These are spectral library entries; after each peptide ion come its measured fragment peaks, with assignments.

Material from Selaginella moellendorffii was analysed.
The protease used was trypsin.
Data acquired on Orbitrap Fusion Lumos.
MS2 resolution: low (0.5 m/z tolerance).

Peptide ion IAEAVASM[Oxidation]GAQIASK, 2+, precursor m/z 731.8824
BEGIN PEAKS
• 546.4,4 = y5
• 555.5,4 = b6
• 566.7,5
• 570.2,3
• 601.2,9
• 602.1,3
• 618.7,4
• 628.8,5
• 630.3,3
• 640.1,4
• 650.4,4
• 657.7,4
• 674.4,8 = y7
• 675.6,5
• 676.8,4
• 679.1,6
• 680.1,3
• 681.5,4
• 687.2,4
• 688.3,4
• 690.7,4
• 691.7,4
• 692.6,3
• 698.8,11
• 699.7,16
• 700.6,9
• 701.7,7
• 702.7,6
• 703.9,4
• 705.0,8
• 705.8,9
• 706.6,3
• 708.7,4
• 709.8,5
• 710.7,10
• 711.6,4
• 712.8,13
• 713.7,42
• 714.5,21
• 715.4,8
• 716.2,5
• 717.4,9
• 718.7,8
• 719.4,10
• 720.6,12
• 722.3,100
• 723.2,53
• 746.9,3
• 760.7,3
• 823.5,3
• 843.7,3
• 844.7,3
• 851.6,5
• 879.4,3
• 881.9,4
• 908.6,9 = y9
• 917.8,5
• 979.7,17 = y10
• 980.7,5 = y10 isotope
• 1036.4,3
• 1045.7,4 = b11
• 1078.7,3 = y11
• 1158.9,9 = b12
• 1229.8,4 = b13
END PEAKS
Confidence in the match: confident

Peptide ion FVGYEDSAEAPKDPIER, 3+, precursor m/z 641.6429
BEGIN PEAKS
• 219.3,3 = a2
• 247.2,2 = b2
• 463.6,1
• 467.3,1
• 506.2,2
• 514.4,2
• 518.1,1
• 536.6,1
• 541.5,1
• 542.5,1
• 546.4,3
• 548.6,1
• 552.2,2
• 554.7,4
• 556.0,1
• 559.3,2
• 562.6,3
• 563.7,2
• 564.8,2
• 579.5,1
• 592.6,1
• 593.5,2
• 596.4,2
• 597.5,1
• 601.5,2
• 612.6,1
• 614.5,1
• 617.8,2
• 619.6,1
• 620.9,2
• 623.7,2
• 624.5,2
• 625.9,2
• 626.9,2
• 627.8,2
• 629.0,2
• 629.9,4
• 632.3,7
• 633.2,9
• 634.2,1
• 664.7,3
• 699.2,1
• 705.5,2
• 729.3,8 = y13 2+
• 740.6,4
• 741.6,3
• 752.1,1
• 799.6,3
• 800.6,1
• 802.7,1
• 810.8,6
• 811.8,2
• 818.8,2
• 831.9,1
• 839.3,100 = y15 2+
• 840.1,27
• 841.7,1
• 845.9,2
• 846.8,1
• 854.8,3
• 855.8,3
• 888.8,3
• 943.7,2
• 944.7,1
END PEAKS
Confidence in the match: confident

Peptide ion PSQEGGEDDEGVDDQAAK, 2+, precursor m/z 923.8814
BEGIN PEAKS
• 417.5,20 = y4
• 685.4,19 = b7
• 751.8,20
• 791.2,19
• 800.5,17 = b8
• 803.5,24 = y8
• 826.1,19
• 832.3,33 = y16 2+
• 843.7,18
• 848.5,17
• 853.7,32
• 857.3,29
• 858.7,18
• 860.7,32
• 862.3,25
• 865.8,21
• 867.2,40
• 874.3,39
• 875.6,26 = y17 2+
• 876.4,19
• 878.2,32
• 879.3,24
• 881.6,18
• 883.0,24
• 884.7,25
• 885.7,61
• 886.7,44
• 890.9,92
• 891.8,48
• 892.8,26
• 894.0,39
• 895.3,17
• 896.3,17
• 897.0,46
• 899.1,28
• 900.4,43
• 901.7,53
• 902.7,38
• 904.1,44
• 905.3,100
• 906.5,76
• 907.4,17
• 908.6,16
• 909.6,46
• 910.6,27
• 912.6,68
• 915.1,28 = precursor-H2O 2+
• 961.6,27
• 969.9,16
• 975.3,19
• 1020.2,29
• 1044.4,20 = b10
• 1047.7,32 = y10
• 1103.9,19
• 1129.7,20
• 1162.7,32 = y11
• 1163.8,20 = y11 isotope
• 1183.6,17 = b12-NH3
• 1200.8,24 = b12
• 1202.1,26
• 1284.1,16
• 1348.8,17 = y13
• 1405.8,62 = y14
• 1430.8,32 = b14
END PEAKS
Confidence in the match: confident